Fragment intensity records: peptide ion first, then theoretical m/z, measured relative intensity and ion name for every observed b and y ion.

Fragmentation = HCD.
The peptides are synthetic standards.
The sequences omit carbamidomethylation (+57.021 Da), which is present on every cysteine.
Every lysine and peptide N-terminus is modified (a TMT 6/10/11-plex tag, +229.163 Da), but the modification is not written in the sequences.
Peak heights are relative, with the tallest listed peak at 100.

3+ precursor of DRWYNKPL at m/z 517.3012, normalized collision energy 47
<pre>
(132.102, 3) y1
(229.155, 100) y2
(251.153, 36) b2^2
(345.197, 35) b1
(425.724, 4) b4^2
(482.746, 10) b5^2
(501.298, 20) b2
(586.413, 7) y3
(603.353, 3) y7^2
(687.378, 4) b3
(700.456, 5) y4
(850.441, 6) b4
(964.484, 27) b5
</pre>

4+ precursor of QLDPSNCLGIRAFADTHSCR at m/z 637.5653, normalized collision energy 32
<pre>
(120.081, 8) imm F
(175.119, 7) y1
(280.124, 24) y4^2
(330.648, 83) y5^2
(358.229, 15) b1
(388.161, 5) y6^2
(422.182, 37) y3
(471.313, 15) b2
(559.241, 11) y4
(586.340, 100) b3
(654.641, 32) y17^3
(660.288, 10) y5
(695.836, 45) y12^2
(752.378, 40) y13^2
(770.425, 12) b5
(832.393, 19) y14^2
(851.451, 7) b13^2
(884.468, 8) b6
(889.415, 31) y15^2
(932.931, 12) y16^2
(944.483, 55) b15^2
(981.457, 9) y17^2
(995.007, 8) b16^2
(1044.498, 6) b7
</pre>

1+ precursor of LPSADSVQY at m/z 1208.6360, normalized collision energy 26
<pre>
(310.140, 3) y2
(343.254, 59) b1
(440.307, 4) b2
(527.339, 10) b3
(598.376, 17) b4
(682.304, 1) y6
(713.403, 85) b5
(800.435, 38) b6
(866.389, 100) y8
(899.504, 75) b7
(1027.562, 67) b8
</pre>

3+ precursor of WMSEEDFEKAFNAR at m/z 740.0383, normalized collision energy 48
<pre>
(175.119, 100) y1
(246.156, 29) y2
(360.199, 20) y3
(416.250, 92) b1
(468.285, 9) y6^2
(507.267, 18) y4
(547.290, 51) b2
(578.305, 26) y5
(606.340, 17) y8^2
(634.322, 27) b3
(763.365, 29) b4
(820.905, 7) b9^2
(892.407, 11) b5
(1007.434, 37) b6
(1211.673, 5) y8
(1455.743, 3) y10
</pre>

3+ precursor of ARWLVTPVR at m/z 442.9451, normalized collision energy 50
<pre>
(175.119, 100) y1
(186.124, 5) y3^2
(229.158, 47) b2^2
(274.187, 8) y2
(286.182, 2) y5^2
(301.207, 32) b1
(322.198, 19) b3^2
(371.240, 26) y3
(378.740, 22) b4^2
(457.308, 15) b2
(472.288, 10) y4
(527.324, 6) b7^2
(571.356, 13) y5
(643.388, 4) b3
(684.440, 8) y6
(756.472, 8) b4
(855.540, 2) b5
(870.520, 2) y7
</pre>